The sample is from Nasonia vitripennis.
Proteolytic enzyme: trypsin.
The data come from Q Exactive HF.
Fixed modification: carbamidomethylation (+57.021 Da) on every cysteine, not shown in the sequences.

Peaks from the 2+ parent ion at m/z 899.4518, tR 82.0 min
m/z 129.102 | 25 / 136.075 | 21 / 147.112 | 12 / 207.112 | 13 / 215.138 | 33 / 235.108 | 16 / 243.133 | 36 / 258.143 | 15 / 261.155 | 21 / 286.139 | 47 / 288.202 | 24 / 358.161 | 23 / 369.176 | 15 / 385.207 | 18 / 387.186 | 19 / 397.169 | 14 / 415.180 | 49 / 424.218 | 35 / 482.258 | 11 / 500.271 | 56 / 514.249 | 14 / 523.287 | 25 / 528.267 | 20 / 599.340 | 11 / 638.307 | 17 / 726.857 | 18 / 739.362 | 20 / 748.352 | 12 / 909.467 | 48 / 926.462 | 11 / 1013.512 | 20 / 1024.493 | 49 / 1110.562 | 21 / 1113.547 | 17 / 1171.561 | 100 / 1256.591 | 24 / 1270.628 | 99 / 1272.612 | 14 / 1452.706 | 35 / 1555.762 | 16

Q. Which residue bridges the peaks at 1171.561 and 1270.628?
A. The residue matching the gap of 99.067 is valine (V), residue mass 99.068.

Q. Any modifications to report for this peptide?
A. No modification to report.

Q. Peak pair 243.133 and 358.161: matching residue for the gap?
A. Difference 115.028, in line with aspartate (D) (residue mass 115.027).

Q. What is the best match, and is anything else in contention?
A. LEDGIVFDGLTDVYNK 0.99

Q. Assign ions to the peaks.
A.
147.112,y1+
261.155,y2+
424.218,y3+
523.287,y4+
638.307,y5+
739.362,y6+
909.467,y8+
1024.493,y9+
1171.561,y10+
1270.628,y11+
1555.762,y14+
243.133,b2+
358.161,b3+
415.180,b4+
528.267,b5+
129.102,y1-H2O+
397.169,b4-H2O+
215.138,a2+
387.186,a4+
500.271,a5+
286.139,int. DGI
385.207,int. DGIV
136.075,imm. Y